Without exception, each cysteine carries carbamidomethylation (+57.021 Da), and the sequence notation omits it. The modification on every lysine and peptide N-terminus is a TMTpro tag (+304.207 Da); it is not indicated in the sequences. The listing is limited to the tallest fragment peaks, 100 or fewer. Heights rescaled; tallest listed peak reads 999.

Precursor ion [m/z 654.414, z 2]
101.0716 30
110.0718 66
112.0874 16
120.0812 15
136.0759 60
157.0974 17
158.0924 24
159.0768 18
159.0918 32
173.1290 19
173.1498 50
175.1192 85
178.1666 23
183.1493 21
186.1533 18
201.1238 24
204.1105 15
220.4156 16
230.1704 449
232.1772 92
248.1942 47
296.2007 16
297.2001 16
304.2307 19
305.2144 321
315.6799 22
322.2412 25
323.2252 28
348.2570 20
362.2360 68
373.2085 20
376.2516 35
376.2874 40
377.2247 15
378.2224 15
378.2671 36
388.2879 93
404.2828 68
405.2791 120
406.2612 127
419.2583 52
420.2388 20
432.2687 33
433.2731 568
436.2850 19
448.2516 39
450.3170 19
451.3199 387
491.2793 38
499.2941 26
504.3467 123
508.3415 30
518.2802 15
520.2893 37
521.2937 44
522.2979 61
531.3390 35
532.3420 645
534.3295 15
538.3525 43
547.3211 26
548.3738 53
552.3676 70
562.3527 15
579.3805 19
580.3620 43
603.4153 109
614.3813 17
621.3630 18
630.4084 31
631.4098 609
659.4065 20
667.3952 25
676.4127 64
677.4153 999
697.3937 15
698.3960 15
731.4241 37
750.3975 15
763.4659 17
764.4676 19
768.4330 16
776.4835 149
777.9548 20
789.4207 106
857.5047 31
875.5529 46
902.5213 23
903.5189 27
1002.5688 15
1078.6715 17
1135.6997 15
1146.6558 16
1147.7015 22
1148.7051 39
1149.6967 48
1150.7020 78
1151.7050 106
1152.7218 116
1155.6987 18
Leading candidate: AGVVEPK (prob. 70%)
Matched peaks:
| m/z | ion |
|---|---|
| 157.0974 | int. GV |
| 305.2144 | tag ion |
| 348.2570 | a1 |
| 376.2516 | b1 |
| 405.2791 | a2 |
| 433.2731 | b2 |
| 451.3199 | y1 |
| 504.3467 | a3 |
| 532.3420 | b3 |
| 548.3738 | y2 |
| 603.4153 | a4 |
| 631.4098 | b4 |
| 659.4065 | y3-H2O |
| 677.4153 | y3 |
| 776.4835 | y4 |
| 857.5047 | b6 |
| 875.5529 | y5 |

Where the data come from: Source organism: Arabidopsis thaliana. Sample conditions: material: seedlings; medium: MS solid medium. The enzyme used for digestion was trypsin. The measurements used Q Exactive HF as the mass spectrometer and HCD for fragmentation.